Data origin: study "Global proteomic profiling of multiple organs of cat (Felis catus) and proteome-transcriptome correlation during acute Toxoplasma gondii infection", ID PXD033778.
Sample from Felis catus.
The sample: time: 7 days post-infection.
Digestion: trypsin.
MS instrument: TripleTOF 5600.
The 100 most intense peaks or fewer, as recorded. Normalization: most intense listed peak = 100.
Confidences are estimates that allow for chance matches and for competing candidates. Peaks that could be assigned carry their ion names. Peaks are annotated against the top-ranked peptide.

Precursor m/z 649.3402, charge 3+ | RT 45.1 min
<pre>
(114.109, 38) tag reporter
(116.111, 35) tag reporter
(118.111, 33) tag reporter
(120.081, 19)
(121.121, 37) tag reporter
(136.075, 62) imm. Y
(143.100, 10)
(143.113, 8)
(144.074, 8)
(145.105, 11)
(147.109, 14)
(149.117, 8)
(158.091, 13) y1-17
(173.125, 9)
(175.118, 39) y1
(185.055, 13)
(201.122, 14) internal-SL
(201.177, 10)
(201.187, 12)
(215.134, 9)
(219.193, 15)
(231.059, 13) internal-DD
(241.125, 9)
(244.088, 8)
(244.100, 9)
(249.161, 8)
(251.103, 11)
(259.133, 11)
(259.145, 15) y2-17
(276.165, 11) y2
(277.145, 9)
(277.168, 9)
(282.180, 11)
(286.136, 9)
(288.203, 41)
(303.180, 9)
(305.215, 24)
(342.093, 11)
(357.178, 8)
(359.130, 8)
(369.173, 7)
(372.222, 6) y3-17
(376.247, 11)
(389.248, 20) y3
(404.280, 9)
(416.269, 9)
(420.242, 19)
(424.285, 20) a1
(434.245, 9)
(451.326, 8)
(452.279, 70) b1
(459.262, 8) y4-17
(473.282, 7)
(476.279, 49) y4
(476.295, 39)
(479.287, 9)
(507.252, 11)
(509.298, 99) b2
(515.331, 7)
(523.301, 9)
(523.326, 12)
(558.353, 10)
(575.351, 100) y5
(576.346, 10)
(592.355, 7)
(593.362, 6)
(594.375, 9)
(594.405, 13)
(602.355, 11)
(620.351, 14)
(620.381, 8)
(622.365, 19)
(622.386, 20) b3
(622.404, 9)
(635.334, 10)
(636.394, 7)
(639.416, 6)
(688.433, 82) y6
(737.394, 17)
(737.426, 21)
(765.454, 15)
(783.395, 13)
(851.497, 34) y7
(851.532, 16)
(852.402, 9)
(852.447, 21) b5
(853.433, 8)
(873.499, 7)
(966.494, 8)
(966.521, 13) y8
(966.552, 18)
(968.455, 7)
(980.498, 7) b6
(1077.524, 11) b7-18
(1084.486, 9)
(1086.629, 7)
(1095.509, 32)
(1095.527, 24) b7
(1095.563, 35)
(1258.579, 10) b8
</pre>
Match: [iTRAQ8plex]-FGIDDQDYLVSLTR
Probability: 99%
Modifications: an iTRAQ 8-plex tag on the N-terminus
Elemental formula: C80[13C]7H136N21[15N]O28
Calculated mass: 1945.0100 Da
Precursor mass error: -5.7 ppm
Explained intensity: 51%
Backbone bonds with an ion: 12 of 13
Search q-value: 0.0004
Protein match: Phosphatidylinositol 5-phosphate 4-kinase type-2 gamma (PIP4K2C, A0ABI7Z5Z7)
Organism: Felis catus
Measured neutral mass: 1944.999 Da